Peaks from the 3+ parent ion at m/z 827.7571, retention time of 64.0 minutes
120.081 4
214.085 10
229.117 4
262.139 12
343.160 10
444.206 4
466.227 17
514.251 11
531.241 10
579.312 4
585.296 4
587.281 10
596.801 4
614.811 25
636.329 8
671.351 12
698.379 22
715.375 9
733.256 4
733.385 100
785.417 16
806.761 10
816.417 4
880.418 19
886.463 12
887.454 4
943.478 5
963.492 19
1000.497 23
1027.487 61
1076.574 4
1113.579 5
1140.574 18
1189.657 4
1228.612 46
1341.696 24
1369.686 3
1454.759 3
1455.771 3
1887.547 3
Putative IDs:
1) VREEALSTGGLDLIFM(+15.99)PGLGFDK: 99%
PTMs: oxidation on M16
Matched intensity: 91%
Organism: Homo sapiens
Residues the ladder does not order: V1-A5, G20-F21, D22-K23
Fragment ions: 733.385 -> y7, 1027.487 -> y9, 1228.612 -> b12, 614.811 -> b12^2+, 1341.696 -> b13, 1000.497 -> b10, 698.379 -> b6, 963.492 -> y9-CH4SO, 880.418 -> y8, 1140.574 -> y10, 466.227 -> y4, 785.417 -> b7, 671.351 -> b13^2+, 262.139 -> y2, 886.463 -> b8, 514.251 -> y9^2+, 587.281 -> int(PGLGFD), 343.160 -> int(GGLD), 715.375 -> y7-H2O, 636.329 -> y6, 1113.579 -> b11, 943.478 -> b9, 1076.574 -> y10-CH4SO, 229.117 -> int(LD), 585.296 -> b5, 120.081 -> b2-NH3^2+, 579.312 -> y5, 816.417 -> y8-CH4SO, 1189.657 -> y11-CH4SO, 1455.771 -> b14 isotope, 1454.759 -> b14

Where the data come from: The sample was obtained from Homo sapiens. Fragmentation by HCD.